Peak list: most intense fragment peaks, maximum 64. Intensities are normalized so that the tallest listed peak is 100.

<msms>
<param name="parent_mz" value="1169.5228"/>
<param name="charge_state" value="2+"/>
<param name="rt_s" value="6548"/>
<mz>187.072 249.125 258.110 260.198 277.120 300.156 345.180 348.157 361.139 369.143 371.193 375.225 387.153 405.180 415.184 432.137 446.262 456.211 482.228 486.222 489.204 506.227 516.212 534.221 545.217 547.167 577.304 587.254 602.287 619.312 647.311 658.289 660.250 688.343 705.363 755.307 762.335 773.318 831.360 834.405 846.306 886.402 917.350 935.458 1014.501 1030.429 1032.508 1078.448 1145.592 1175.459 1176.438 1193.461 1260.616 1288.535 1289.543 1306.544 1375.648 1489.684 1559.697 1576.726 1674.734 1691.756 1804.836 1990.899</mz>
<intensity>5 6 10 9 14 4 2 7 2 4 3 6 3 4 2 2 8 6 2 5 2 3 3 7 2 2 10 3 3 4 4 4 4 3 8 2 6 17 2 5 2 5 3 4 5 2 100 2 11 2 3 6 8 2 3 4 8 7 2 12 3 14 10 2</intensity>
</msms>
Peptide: FEAGELDSNDDIPTEQMADLK
Confidence: 0.99
Modifications: none | Calculated mass: 2337.0318 Da | Precursor mass error: -0.3 ppm | Backbone bonds with an ion: 18 of 20 | Order not shown by the fragments: F1-E2, L20-K21
Interpreted peaks:
mz,ion
187.072,internal-GE
249.125,a(2)+
258.110,internal-EQ
260.198,y(2)+
277.120,b(2)+
300.156,internal-GEL
348.157,b(3)+
371.193,internal-AGEL
375.225,y(3)+
387.153,internal-EAGE
405.180,b(4)+
415.184,internal-GELD
432.137,internal-DSND
446.262,y(4)+
456.211,internal-PTEQ
506.227,a(5)+
516.212,b(5)-H2O+
534.221,b(5)+
577.304,y(5)+
587.254,internal-PTEQM
619.312,a(6)+
647.311,b(6)+
658.289,internal-PTEQMA
688.343,y(6)-NH3+
705.363,y(6)+
762.335,b(7)+
831.360,b(8)-H2O+
834.405,y(7)+
935.458,y(8)+
1014.501,y(9)-H2O+
1032.508,y(9)+
1145.592,y(10)+
1175.459,b(11)-H2O+
1176.438,b(11)-NH3+
1193.461,b(11)+
1260.616,y(11)+
1288.535,b(12)-H2O+
1289.543,b(12)-H2O+ 13C
1306.544,b(12)+
1375.648,y(12)+
1489.684,y(13)+
1559.697,y(14)-NH3+
1576.726,y(14)+
1674.734,y(15)-NH3+
1691.756,y(15)+
1804.836,y(16)+
1990.899,y(18)+

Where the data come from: Proteins were digested with trypsin. Spectrometer: Q Exactive.